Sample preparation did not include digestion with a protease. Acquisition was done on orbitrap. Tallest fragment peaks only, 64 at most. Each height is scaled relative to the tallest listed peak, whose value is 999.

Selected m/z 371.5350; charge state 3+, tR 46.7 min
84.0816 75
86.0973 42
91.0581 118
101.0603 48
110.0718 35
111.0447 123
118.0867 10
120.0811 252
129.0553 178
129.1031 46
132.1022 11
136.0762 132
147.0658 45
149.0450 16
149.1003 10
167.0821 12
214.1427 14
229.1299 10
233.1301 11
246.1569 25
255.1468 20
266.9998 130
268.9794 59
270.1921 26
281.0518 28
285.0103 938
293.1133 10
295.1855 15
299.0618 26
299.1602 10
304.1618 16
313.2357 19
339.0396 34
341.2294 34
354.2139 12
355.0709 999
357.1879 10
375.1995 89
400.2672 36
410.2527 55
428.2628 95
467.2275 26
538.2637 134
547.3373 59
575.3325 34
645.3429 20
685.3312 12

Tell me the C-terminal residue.
Residue: alanine (A).

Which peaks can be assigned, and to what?
120.0811	imm. F
538.2637	y4
136.0762	imm. Y
428.2628	b4
375.1995	y3
547.3373	a5
410.2527	b4-H2O
86.0973	imm. L/I
400.2672	a4
341.2294	b3
575.3325	b5
270.1921	b2
246.1569	y2
313.2357	a3
685.3312	y5
357.1879	y3-H2O
229.1299	y2-NH3

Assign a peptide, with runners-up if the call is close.
RLASFYERA - 0.99

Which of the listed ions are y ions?
y2, y3, y4 and y5.

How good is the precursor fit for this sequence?
The computed m/z is 371.5331; the error is therefore +5.1 ppm.

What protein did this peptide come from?
V-type proton ATPase catalytic subunit A (ATP6V1A, P38606), residues 381 to 389.

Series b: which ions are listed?
b2, b3, b4 and b5.